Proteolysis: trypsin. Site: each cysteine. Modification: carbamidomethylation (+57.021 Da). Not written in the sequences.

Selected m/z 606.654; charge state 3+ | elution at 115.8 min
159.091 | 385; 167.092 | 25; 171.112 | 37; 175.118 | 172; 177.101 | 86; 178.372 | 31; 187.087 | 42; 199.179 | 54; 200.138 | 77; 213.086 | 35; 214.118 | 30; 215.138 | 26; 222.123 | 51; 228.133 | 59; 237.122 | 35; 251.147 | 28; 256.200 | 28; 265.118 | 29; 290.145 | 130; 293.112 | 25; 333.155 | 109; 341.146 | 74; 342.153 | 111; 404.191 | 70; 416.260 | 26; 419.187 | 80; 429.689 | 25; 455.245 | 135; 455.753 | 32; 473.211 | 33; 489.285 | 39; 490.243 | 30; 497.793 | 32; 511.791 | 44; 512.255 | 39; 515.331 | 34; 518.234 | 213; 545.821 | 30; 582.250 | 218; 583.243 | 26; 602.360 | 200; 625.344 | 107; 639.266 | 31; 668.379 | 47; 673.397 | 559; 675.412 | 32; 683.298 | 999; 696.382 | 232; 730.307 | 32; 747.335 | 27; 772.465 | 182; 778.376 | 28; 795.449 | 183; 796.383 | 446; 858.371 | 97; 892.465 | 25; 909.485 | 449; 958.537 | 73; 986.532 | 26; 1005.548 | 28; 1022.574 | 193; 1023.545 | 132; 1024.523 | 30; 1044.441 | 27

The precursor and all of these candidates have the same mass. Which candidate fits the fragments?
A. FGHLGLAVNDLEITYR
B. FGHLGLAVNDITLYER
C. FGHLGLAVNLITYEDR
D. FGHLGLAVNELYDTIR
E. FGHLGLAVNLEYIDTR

The peptide is FGHLGLAVNLITYEDR (C).

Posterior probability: 99%
Fragment ions:
- 171.112: LG internal
- 175.118: y1
- 177.101: a2
- 187.087: b2-18
- 200.138: NL-28 internal
- 214.118: VN internal
- 215.138: IT internal
- 228.133: NL internal
- 237.122: TY-28 internal
- 251.147: HL internal
- 265.118: TY internal
- 290.145: y2
- 293.112: YE internal
- 342.153: b3
- 419.187: y3
- 511.791: b10^2
- 512.255: b5
- 582.250: y4
- 625.344: b6
- 683.298: y5
- 696.382: b7
- 778.376: y6-18
- 795.449: b8
- 796.383: y6
- 892.465: b9-17
- 909.485: b9
- 1005.548: b10-17
- 1022.574: b10